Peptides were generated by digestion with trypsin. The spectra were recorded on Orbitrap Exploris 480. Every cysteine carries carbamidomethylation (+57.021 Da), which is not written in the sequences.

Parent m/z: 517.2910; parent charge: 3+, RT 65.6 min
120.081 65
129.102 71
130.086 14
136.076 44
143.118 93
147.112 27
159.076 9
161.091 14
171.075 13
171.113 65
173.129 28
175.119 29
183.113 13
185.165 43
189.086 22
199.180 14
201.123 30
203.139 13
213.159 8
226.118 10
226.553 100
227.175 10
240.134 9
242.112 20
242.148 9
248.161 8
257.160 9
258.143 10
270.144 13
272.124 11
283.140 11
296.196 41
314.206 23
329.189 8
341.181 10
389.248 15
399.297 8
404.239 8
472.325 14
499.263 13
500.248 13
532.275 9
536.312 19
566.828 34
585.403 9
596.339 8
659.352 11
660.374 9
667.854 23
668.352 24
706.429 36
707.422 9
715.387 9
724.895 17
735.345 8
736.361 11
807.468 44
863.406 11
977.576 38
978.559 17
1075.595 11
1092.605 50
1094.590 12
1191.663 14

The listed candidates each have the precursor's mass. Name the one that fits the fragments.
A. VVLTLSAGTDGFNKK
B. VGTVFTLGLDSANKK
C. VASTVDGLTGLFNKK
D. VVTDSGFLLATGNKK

Answer: C

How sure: almost certain, 99%
Peak identities: 120.081 [Imm-F], 129.102 [y1-H2O], 130.086 [y1-NH3], 143.118 [a2], 147.112 [y1], 171.113 [b2], 240.134 [b3-H2O], 258.143 [b3], 272.124 [int(VDG)], 341.181 [b4-H2O], 389.248 [y3], 404.239 [y7^2], 536.312 [y4], 596.339 [y11^2], 706.429 [y6], 807.468 [y7], 977.576 [y9], 1075.595 [y10-NH3], 1092.605 [y10], 1191.663 [y11]